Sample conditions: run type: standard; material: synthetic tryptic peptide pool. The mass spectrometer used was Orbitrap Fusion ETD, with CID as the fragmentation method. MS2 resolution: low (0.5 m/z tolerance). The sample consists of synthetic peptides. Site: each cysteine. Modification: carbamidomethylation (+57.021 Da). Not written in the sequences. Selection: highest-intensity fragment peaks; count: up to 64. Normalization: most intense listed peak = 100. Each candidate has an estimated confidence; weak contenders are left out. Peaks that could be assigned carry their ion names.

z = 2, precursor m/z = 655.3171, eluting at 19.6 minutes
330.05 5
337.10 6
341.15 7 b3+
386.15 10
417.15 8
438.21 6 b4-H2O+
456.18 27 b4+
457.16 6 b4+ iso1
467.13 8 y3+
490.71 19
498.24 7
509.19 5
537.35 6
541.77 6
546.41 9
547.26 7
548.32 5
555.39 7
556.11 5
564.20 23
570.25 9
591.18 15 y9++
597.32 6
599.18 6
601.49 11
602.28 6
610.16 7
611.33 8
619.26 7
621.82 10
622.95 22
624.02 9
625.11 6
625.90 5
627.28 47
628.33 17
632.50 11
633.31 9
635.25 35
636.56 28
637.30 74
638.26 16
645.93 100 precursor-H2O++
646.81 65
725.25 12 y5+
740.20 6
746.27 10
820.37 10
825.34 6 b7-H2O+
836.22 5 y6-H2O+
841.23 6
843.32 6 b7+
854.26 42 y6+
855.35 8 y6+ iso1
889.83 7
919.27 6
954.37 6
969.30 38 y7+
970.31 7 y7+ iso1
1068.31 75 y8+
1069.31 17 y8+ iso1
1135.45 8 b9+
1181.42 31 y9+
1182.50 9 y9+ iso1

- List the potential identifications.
  1) KIVDEEEYER (99%)